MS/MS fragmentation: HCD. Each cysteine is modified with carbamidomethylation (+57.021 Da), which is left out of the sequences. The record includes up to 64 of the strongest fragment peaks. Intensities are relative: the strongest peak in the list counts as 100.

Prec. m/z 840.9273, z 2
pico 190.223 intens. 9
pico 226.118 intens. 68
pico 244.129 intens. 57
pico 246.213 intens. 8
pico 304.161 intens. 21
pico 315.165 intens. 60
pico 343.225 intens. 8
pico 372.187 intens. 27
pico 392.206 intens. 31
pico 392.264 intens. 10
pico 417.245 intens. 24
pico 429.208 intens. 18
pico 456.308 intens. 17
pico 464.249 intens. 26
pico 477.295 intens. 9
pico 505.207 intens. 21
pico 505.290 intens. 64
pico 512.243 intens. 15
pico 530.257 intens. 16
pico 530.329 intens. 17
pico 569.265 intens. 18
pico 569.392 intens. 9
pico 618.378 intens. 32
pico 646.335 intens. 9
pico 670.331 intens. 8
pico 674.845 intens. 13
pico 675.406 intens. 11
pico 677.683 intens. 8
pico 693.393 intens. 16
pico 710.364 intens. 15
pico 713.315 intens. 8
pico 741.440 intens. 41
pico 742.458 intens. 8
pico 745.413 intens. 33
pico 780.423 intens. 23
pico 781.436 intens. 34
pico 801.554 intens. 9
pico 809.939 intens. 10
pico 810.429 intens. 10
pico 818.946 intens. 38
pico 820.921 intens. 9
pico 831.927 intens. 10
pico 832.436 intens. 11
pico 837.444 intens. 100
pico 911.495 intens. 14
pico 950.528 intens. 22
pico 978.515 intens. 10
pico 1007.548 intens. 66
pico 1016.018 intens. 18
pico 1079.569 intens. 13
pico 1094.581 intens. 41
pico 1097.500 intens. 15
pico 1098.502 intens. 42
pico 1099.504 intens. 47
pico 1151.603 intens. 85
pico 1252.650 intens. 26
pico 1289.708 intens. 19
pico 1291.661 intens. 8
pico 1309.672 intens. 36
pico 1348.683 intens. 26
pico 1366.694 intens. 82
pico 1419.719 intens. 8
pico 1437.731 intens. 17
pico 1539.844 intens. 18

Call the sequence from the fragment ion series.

Since the precursor at m/z 840.9273 has charge 2+, its neutral mass is 1679.840 Da.

y series read C-terminus first; origin at water plus a proton (19.018):
y2 304.161: +285.143 = a gap that fits E + R, or V + W (order open)
y3 417.245: +113.084 = L/I
y4 530.329: +113.084 = L/I
y5 693.393: +163.064 = Y
y6 780.423: +87.030 = S
y7 837.444: +57.021 = G
y8 950.528: +113.084 = L/I
y9 1007.548: +57.020 = G
y10 1094.581: +87.033 = S
y11 1151.603: +57.022 = G
y12 1252.650: +101.047 = T
y13 1309.672: +57.022 = G
y14 1366.694: +57.022 = G
y15 1437.731: +71.037 = A
What remains between the final y ion and the whole peptide (MH+)? 243.12 = a gap that fits D + K, or G + W, or R + S (order open)

The b ladder begins at 1.007 (a proton) and is read from the N-terminus:
b2 244.129: +243.122 = a gap that fits D + K, or R + S (order open)
b3 315.165: +71.036 = A
b4 372.187: +57.022 = G
b5 429.208: +57.021 = G
b6 530.257: +101.049 = T

Reading, N- to C-terminus: [243.122 Da]AGGTGSGLGSYLL[285.143 Da] (unresolved stretches are given as masses). Mass does not tell L from I, so L stands for either.

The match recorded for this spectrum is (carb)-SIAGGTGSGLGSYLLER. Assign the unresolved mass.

243.122 Da is (carb)-SI, whose residues add up to 243.122.
285.143 Da is ER, whose residues add up to 285.144.
Total: 1679.848 Da calculated, 1679.840 Da from the precursor.

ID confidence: 99%
Peak assignments: 226.118 [b2-H2O], 244.129 [b2], 304.161 [y2], 315.165 [b3], 372.187 [b4], 417.245 [y3], 429.208 [b5], 512.243 [b6-H2O], 530.257 [b6], 530.329 [y4], 569.265 [b7-H2O], 646.335 [y13-H2O²⁺], 674.845 [y14-H2O²⁺], 693.393 [y5], 710.364 [y15-H2O²⁺], 713.315 [b9-H2O], 780.423 [y6], 831.927 [prec-H2O²⁺], 832.436 [prec-H2O²⁺ iso1], 837.444 [y7], 950.528 [y8], 1007.548 [y9], 1094.581 [y10], 1151.603 [y11], 1252.650 [y12], 1291.661 [y13-H2O], 1309.672 [y13], 1348.683 [y14-H2O], 1366.694 [y14], 1419.719 [y15-H2O], 1437.731 [y15]